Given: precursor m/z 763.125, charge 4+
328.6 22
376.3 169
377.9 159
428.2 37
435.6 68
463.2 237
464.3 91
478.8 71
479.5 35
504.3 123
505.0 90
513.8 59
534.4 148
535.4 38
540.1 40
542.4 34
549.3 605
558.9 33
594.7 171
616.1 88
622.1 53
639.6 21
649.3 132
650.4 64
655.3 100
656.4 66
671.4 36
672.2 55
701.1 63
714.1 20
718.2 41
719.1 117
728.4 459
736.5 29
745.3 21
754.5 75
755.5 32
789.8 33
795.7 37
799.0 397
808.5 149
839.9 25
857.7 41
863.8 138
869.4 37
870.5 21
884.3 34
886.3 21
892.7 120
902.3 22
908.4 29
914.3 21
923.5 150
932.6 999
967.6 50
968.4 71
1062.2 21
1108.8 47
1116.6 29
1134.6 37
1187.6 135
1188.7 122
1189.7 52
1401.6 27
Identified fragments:
m/z 376.3: y1
m/z 463.2: y2
m/z 534.4: y3
m/z 649.3: y4
m/z 967.6: y15(2+)
m/z 542.4: b4
m/z 655.3: b5
m/z 754.5: b6
m/z 377.9: b6(2+)
m/z 869.4: b7
m/z 1116.6: b9
m/z 1187.6: b10
m/z 671.4: b12(2+)
m/z 736.5: b6-H2O
m/z 719.1: b13-H2O(2+)
m/z 799.0: b14-H2O(2+)
m/z 464.3: y2 isotope
m/z 535.4: y3 isotope
m/z 650.4: y4 isotope
m/z 755.5: b6 isotope
m/z 870.5: b7 isotope
m/z 1188.7: b10 isotope
Proposed peptide: [TMT6plex]-ALGALVDSC[Carbamidomethyl]APGLC[Carbamidomethyl]PDWDSWDASK[TMT6plex], 0.90
Modifications: a TMT 6/10/11-plex tag on the N-terminus, carbamidomethylation on C9, carbamidomethylation on C14 and a TMT 6/10/11-plex tag on K24; Intensity explained: 34%; Bonds covered: 11 of 23; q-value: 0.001; Protein match: Filamin-A (FLNA, P21333)

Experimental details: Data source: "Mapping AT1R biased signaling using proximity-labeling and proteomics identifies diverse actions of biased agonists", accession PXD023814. The sample comes from Homo sapiens. Experimental condition: material: cells (streptavidin-enriched proximity-labeled proteins); genotype: doxycycline-inducible AT1R-APEX overexpression; extract: biotin-streptavidin enrichment; method: TMT multiplexed labeling, Orbitrap. Enzyme used for proteolysis: trypsin. Note that fragmentation was by CID. Expect fragment mass errors of up to 0.5 m/z.